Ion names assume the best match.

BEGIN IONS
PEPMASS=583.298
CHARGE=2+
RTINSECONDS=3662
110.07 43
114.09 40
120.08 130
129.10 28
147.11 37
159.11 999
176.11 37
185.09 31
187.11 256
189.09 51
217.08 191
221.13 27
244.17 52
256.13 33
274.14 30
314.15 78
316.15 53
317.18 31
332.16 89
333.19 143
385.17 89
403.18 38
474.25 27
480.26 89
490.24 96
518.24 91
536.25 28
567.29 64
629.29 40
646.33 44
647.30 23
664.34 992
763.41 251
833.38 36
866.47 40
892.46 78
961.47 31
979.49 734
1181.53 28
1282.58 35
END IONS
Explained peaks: y1 +K 147.11, y2 +W 333.19, y3 +F 480.26, y4 +S 567.29, y5 +P 664.34, y6 +V 763.41, y7 +E 892.46, y8 +S 979.49, y8^2 490.24, b2 +SV 187.11, b3 +S 274.14, b4 +E 403.18, y1-18 129.10, y5-18 646.33, y8-18 961.47, b3-18 256.13, b4-18 385.17, a2 159.11, int PS 185.09, int SE-28 189.09, int SE 217.08, int PSF-18 314.15, int VSE 316.15, int PSF 332.16, int PSFW 518.24, Imm-F 120.08
Candidate: SVSEVPSFWK 99%
Molecular formula: C55H80N12O16; Theoretical neutral mass: 1164.5815 Da; Explained intensity: 91%; Backbone bonds with an ion: 8 of 9; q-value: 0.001; Neutral mass: 1164.581 Da; Order not shown by the fragments: S1-V2

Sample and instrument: The sample was digested using trypsin. Data acquired on Orbitrap Exploris 480.